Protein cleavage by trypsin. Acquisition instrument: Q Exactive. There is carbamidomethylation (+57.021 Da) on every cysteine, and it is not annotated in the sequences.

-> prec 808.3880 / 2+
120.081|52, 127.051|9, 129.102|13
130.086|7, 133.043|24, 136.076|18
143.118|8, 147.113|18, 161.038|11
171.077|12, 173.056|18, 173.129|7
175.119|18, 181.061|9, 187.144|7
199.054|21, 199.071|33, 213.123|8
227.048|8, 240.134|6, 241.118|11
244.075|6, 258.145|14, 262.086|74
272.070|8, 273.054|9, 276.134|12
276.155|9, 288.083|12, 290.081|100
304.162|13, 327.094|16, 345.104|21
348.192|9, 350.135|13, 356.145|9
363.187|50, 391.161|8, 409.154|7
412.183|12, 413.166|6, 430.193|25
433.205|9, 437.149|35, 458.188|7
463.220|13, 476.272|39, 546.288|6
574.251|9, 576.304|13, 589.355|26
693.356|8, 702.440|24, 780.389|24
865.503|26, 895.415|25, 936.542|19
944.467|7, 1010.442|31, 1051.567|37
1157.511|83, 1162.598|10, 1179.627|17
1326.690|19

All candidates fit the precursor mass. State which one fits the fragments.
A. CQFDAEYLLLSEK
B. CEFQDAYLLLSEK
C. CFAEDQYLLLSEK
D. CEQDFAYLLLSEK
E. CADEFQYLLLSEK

B

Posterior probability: 0.99
Interpreted peaks: imm(F) at 120.081; y1-H2O at 129.102; y1-NH3 at 130.086; a1 at 133.043; imm(Y) at 136.076; y1 at 147.113; y2-H2O at 258.145; a2 at 262.086; b2-H2O at 272.070; int. FQ at 276.134; y2 at 276.155; b2 at 290.081; int. AYL at 348.192; int. DAY at 350.135; y3 at 363.187; int. FQD at 391.161; a3 at 409.154; b3 at 437.149; int. DAYL at 463.220; y4 at 476.272; y5 at 589.355; y6 at 702.440; y7 at 865.503; y8 at 936.542; y9 at 1051.567; y10-NH3 at 1162.598; y10 at 1179.627; y11 at 1326.690
Likely co-fragmented peptide: GDDGIFDDSFIEER (2+, m/z 807.85): b2 at 173.056; y1 at 175.119; b3 at 288.083; y2 at 304.162; b4 at 345.104; y3 at 433.205; b5 at 458.188; y4 at 546.288; y5 at 693.356; y6 at 780.389; y7 at 895.415; y8 at 1010.442; y9 at 1157.511